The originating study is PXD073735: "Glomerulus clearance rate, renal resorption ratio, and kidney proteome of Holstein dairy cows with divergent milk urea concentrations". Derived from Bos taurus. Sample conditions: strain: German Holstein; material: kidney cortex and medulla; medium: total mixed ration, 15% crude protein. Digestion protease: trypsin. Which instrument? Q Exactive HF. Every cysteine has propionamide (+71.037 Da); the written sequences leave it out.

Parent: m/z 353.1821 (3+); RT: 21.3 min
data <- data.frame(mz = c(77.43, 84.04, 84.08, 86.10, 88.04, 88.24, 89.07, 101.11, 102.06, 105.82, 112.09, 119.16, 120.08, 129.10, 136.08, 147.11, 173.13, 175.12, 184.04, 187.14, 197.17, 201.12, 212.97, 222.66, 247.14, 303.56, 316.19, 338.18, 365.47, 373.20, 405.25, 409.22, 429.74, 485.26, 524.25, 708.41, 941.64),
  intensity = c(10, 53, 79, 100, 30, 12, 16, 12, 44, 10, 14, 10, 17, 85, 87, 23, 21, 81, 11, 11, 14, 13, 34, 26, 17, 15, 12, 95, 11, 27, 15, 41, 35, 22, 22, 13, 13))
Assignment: KIYEDAYR
Confidence: firm, 99%
Calculated monoisotopic mass: 1056.5240 Da | Cleavages seen: 5 of 7 | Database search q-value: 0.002 | Species: Bos taurus | Neutral mass: 1056.524 Da
Fragment assignments:
  84.04 E-H2O immonium
  84.08 K-NH3 immonium
  86.10 L/I immonium
  88.04 D immonium
  101.11 a1+
  102.06 E immonium
  112.09 R-NH3 immonium
  136.08 Y immonium
  175.12 y1+
  338.18 y2+
  405.25 b3+
  409.22 y3+
  524.25 y4+